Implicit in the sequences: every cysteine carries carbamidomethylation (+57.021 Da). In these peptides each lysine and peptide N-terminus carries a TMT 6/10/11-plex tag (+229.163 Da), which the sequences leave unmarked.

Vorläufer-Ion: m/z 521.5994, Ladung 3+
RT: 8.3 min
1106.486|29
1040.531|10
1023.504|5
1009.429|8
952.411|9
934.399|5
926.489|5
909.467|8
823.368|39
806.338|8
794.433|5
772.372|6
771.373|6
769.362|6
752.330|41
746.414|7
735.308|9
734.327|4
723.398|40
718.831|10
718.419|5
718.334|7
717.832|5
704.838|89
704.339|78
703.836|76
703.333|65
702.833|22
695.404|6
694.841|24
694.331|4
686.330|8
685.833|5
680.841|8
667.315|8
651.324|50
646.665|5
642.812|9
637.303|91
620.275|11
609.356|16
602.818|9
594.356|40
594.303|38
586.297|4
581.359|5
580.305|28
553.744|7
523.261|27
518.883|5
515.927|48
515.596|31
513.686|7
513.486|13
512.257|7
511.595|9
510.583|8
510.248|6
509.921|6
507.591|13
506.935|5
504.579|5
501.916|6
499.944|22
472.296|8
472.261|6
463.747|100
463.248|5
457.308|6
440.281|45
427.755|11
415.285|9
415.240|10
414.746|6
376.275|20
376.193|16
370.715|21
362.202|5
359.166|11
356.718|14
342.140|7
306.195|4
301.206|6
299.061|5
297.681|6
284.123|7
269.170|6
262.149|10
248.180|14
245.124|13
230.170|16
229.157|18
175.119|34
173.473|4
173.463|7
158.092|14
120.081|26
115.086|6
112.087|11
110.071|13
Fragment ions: 175.119 (y1) | 262.149 (y2) | 376.193 (y3) | 523.261 (y4) | 637.303 (y5) | 752.330 (y6) | 823.368 (y7) | 952.411 (y8) | 1009.429 (y9) | 1106.486 (y10) | 553.744 (y10++) | 301.206 (b1) | 457.308 (b2) | 229.157 (b2++) | 306.195 (b4++) | 370.715 (b5++) | 926.489 (b7) | 463.747 (b7++) | 1040.531 (b8) | 594.303 (b9++) | 651.324 (b10++) | 694.841 (b11++) | 158.092 (y1-NH3) | 245.124 (y2-NH3) | 359.166 (y3-NH3) | 620.275 (y5-NH3) | 734.327 (y6-H2O) | 735.308 (y6-NH3) | 806.338 (y7-NH3) | 934.399 (y8-H2O) | 440.281 (b2-NH3) | 269.170 (b3-NH3++) | 594.356 (b4-NH3) | 297.681 (b4-NH3++) | 723.398 (b5-NH3) | 362.202 (b5-NH3++) | 794.433 (b6-NH3) | 909.467 (b7-NH3) | 1023.504 (b8-NH3) | 512.257 (b8-NH3++) | 642.812 (b10-NH3++) | 685.833 (b11-H2O++) | 686.330 (b11-NH3++) | 515.596 (prec-H2O+++) | 515.927 (prec-NH3+++) | 284.123 (PGE internal) | 112.087 (imm. R-NH3) | 120.081 (imm. F) | 230.170 (whole tag)
Leading candidate: ARPGEADNFNSR
Confidence in the match: very strong
Lower-ranked matches: none in contention
Monoisotopic mass: 1561.7800 Da
Mass error: -2.3 ppm
Explained intensity: 58%
Cleavages seen: 11 of 11
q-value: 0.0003
From protein: Polyadenylation factor subunit 2 (CTHT_0069460, G0SHB8)
Protein positions: 402-413
Protein's organism: Chaetomium thermophilum

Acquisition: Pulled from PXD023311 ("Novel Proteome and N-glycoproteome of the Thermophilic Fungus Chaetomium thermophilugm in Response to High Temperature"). Taxonomy: Thermochaetoides thermophila. Proteins were subjected to digestion with trypsin. Instrument: Q Exactive Plus, HCD.